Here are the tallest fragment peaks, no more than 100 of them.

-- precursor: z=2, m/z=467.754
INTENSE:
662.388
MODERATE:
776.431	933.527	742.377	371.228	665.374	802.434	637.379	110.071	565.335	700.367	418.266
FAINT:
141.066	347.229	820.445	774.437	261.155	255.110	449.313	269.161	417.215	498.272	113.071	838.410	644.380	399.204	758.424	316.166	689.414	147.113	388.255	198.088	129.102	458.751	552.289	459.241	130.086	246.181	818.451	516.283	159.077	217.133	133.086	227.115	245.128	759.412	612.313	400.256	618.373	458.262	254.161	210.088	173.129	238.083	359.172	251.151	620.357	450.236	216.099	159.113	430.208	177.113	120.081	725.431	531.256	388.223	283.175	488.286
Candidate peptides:
- GTNPFATVK (99%)
Elemental formula: C42H67N11O13; Calculated mass: 933.4920 Da; Explained intensity: 49%; Backbone bonds with an ion: 7 of 8; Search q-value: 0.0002; Source protein: BAR/IMD domain-containing adapter protein 2-like 2 (BAIAP2L2, Q6UXY1); Species: Homo sapiens; Precursor neutral mass: 933.493 Da
Fragment matches:
* 147.113 = y(1)
* 246.181 = y(2)
* 347.229 = y(3)
* 418.266 = y(4)
* 565.335 = y(5)
* 283.175 = y(5)++
* 662.388 = y(6)
* 776.431 = y(7)
* 159.077 = b(2)
* 129.102 = y(1)-H2O
* 130.086 = y(1)-NH3
* 400.256 = y(4)-H2O
* 644.380 = y(6)-H2O
* 758.424 = y(7)-H2O
* 759.412 = y(7)-NH3
* 141.066 = b(2)-H2O
* 255.110 = b(3)-H2O
* 458.751 = parent-H2O++
* 459.241 = parent-NH3++
* 198.088 = TN-H2O internal
* 216.099 = TN internal
* 217.133 = PF-CO internal
* 245.128 = PF internal
* 316.166 = PFA internal
* 359.172 = NPF internal
* 417.215 = PFAT internal
* 430.208 = NPFA internal
* 516.283 = PFATV internal
* 120.081 = immonium F

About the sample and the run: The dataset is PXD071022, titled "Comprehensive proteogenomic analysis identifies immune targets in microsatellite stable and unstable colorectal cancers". The sample is from Homo sapiens. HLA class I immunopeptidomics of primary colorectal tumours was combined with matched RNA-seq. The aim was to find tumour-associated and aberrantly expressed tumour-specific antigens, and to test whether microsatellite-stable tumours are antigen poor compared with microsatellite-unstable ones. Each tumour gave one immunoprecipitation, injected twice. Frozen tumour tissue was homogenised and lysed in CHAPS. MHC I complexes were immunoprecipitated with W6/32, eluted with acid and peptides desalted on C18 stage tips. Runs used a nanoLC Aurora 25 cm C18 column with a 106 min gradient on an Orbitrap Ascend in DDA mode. No protease was added before measurement. Analysis was carried out on Orbitrap Ascend.